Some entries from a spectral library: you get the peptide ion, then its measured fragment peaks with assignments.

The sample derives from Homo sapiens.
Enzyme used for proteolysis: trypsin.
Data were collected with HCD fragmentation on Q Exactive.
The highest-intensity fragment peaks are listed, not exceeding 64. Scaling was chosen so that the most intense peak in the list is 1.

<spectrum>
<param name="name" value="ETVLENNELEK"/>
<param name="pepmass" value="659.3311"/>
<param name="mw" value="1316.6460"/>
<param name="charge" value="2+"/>
<mass_to_charge>102.055 104.053 110.071 112.076 115.693 120.081 129.066 129.102 130.086 137.025 140.070 147.113 154.174 155.118 157.097 158.081 167.080 171.002 173.128 175.118 185.091 185.164 187.143 195.076 197.128 201.122 203.101 213.086 215.138 216.097 229.093 231.096 243.133 243.236 244.091 258.143 266.148 276.157 294.145 312.155 330.165 335.320 363.795 389.240 399.728 425.240 469.168 495.252 518.281 595.910 600.256 632.326 632.459 641.392 729.328 746.363 857.393 858.383 875.408 988.494 989.483 1087.549</mass_to_charge>
<rel_int>0.22 0.11 0.14 0.07 0.07 0.09 0.07 0.25 0.14 0.08 0.17 0.37 0.07 0.08 0.08 0.13 0.09 0.06 0.07 0.09 0.32 0.15 0.08 0.24 0.11 0.11 0.35 1.00 0.23 0.10 0.09 0.31 0.19 0.08 0.14 0.17 0.12 0.15 0.28 0.59 0.19 0.07 0.07 0.17 0.07 0.10 0.12 0.09 0.11 0.07 0.13 0.20 0.08 0.11 0.09 0.45 0.21 0.09 0.99 0.78 0.30 0.21</rel_int>
<ann>"a1" "" "" "" "" "" "" "y1-H2O" "y1-NH3" "" "" "y1" "" "" "" "" "" "" "internal-TV-CO" "" "" "" "" "" "" "internal-TV" "a2" "b2-H2O" "internal-LE-CO" "internal-EN-CO" "internal-NN" "b2" "internal-LE" "" "internal-EN" "y2-H2O" "" "y2" "" "b3-H2O" "b3" "" "" "y3" "" "b4-H2O" "" "" "y4" "" "" "y5" "" "" "" "y6" "y7-H2O" "y7-NH3" "y7" "y8" "" "y9"</ann>
</spectrum>
Posterior probability: 0.99

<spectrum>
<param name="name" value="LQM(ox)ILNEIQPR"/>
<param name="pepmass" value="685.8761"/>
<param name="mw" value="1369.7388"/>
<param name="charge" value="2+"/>
<mass_to_charge>101.071 102.055 107.909 110.072 120.081 129.102 130.086 131.117 136.075 147.111 157.133 159.091 175.118 176.107 177.101 189.641 213.086 242.149 272.171 389.184 389.911 400.227 513.313 731.338 756.391 869.477 948.682 969.339 982.558 1065.589 1209.157</mass_to_charge>
<rel_int>0.20 0.16 0.13 0.22 1.00 0.41 0.21 0.33 0.37 0.39 0.47 0.22 0.25 0.18 0.17 0.13 0.36 0.45 0.38 0.28 0.15 0.19 0.24 0.16 0.52 0.49 0.19 0.17 0.45 0.48 0.20</rel_int>
<ann>"Q immonium" "E immonium" "" "" "" "" "" "" "" "" "" "" "y1" "" "" "" "" "b2" "y2" "b3" "" "y3" "y4" "" "y6" "y7" "" "" "y8" "" ""</ann>
</spectrum>
Posterior probability: 0.99